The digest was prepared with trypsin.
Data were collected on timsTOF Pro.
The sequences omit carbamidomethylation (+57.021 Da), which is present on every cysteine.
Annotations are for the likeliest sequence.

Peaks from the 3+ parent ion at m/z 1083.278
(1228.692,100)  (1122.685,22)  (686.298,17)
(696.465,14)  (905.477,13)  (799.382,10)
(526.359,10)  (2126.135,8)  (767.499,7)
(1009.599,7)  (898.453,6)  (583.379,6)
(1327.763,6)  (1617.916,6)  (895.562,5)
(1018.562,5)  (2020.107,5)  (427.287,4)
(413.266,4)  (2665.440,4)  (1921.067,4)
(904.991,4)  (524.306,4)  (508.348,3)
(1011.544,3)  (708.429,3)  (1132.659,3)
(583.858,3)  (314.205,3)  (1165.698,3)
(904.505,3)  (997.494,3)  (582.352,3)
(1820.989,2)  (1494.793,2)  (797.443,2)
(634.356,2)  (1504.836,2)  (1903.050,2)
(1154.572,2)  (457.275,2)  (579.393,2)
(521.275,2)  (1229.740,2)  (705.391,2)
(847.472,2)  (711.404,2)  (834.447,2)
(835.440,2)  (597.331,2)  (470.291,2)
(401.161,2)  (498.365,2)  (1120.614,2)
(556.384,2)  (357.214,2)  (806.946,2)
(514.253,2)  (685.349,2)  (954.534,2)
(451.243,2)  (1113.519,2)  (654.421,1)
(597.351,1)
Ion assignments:
- b3, 314.205
- b4, 427.287
- y5-CH4SO, 457.275
- a5, 498.365
- b5-H2O, 508.348
- int PDSTL, 514.253
- y5, 521.275
- int PLIAE, 524.306
- b5, 526.359
- b6, 583.379
- y6, 634.356
- b7, 696.465
- y7, 705.391
- b8, 767.499
- y16++, 806.946
- y8, 834.447
- b9, 895.562
- y9, 905.477
- b10, 1009.599
- y10, 1018.562
- b11, 1122.685
- y12, 1228.692
- y13, 1327.763
- b15-H2O, 1504.836
- b16-H2O, 1617.916
- b19-H2O, 1903.050
- b19, 1921.067
- b20, 2020.107
- y21, 2126.135
- y26, 2665.440
Putative IDs:
1. SLILVGLAQNLPDSTLGDLVPLIAEALAM[+15.9949]GVK - firm, 99%
Theoretical neutral mass: 3246.8149 Da
Share of listed intensity explained: 71%
Cleavages seen: 18 of 31
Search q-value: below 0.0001
Observed mass: 3246.812 Da
Order taken from the database: S1-I3, P12-L16, G17-L19, P21-L22, A28-K32